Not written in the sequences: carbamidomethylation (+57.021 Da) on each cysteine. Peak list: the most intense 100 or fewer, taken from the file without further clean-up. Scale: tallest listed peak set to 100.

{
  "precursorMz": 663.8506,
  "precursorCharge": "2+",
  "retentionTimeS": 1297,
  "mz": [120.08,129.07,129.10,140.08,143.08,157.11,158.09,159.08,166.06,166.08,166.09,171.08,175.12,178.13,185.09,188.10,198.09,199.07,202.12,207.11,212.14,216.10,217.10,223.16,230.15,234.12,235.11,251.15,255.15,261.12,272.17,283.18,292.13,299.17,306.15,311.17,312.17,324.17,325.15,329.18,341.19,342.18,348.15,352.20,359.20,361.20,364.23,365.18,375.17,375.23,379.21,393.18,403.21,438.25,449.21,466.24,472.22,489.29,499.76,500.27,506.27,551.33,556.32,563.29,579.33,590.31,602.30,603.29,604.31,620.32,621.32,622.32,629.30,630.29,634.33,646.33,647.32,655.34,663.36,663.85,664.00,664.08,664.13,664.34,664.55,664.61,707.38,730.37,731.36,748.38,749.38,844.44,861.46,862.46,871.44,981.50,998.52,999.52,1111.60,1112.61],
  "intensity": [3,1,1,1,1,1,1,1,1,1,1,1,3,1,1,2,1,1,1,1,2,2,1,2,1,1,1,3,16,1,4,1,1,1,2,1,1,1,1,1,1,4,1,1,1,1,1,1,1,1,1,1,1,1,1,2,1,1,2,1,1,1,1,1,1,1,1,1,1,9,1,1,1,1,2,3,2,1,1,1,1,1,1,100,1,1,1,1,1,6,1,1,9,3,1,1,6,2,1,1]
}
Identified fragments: 175.12 [y1] | 375.23 [y3] | 620.32 [y5] | 748.38 [y6] | 861.46 [y7] | 998.52 [y8] | 499.76 [y8++] | 1111.60 [y9] | 216.10 [b2] | 329.18 [b3] | 466.24 [b4] | 579.33 [b5] | 707.38 [b6] | 157.11 [y1-H2O] | 158.09 [y1-NH3] | 602.30 [y5-H2O] | 603.29 [y5-NH3] | 730.37 [y6-H2O] | 731.36 [y6-NH3] | 844.44 [y7-NH3] | 981.50 [y8-NH3] | 198.09 [b2-H2O] | 199.07 [b2-NH3] | 311.17 [b3-H2O] | 449.21 [b4-NH3] | 188.10 [a2] | 438.25 [a4] | 551.33 [a5] | 655.34 [precursor-NH3++] | 663.85 [precursor++] | 223.16 [int(LH-CO)] | 251.15 [int(LH)] | 352.20 [int(TLH)] | 364.23 [int(LHL)] | 379.21 [int(HLQ)] | 217.10 [b2 isotope] | 500.27 [y8++ isotope] | 621.32 [y5 isotope] | 749.38 [y6 isotope] | 862.46 [y7 isotope] | 999.52 [y8 isotope] | 1112.61 [y9 isotope]
Peptide matches:
  NTLHLQMNSLR [99%]
PTMs: none; Molecular formula: C55H95N19O17S; Calculated mass: 1325.6874 Da; Intensity explained: 30%; Backbone bonds with an ion: 7 of 10; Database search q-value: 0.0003; Protein match: Probable non-functional immunoglobulin heavy variable 3-38-3 (IGHV3-38-3, P0DTE1); Residues: 94-104; Species: Homo sapiens; Measured neutral mass: 1325.687 Da

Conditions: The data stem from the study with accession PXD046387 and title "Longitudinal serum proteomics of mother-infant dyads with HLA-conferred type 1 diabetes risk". Sample species: Homo sapiens. The sample: material: serum; clinical group: HLA-conferred type 1 diabetes risk; time: time of delivery. The peptides result from digestion with trypsin. Tandem mass spectra were obtained on Q Exactive HF by means of HCD fragmentation.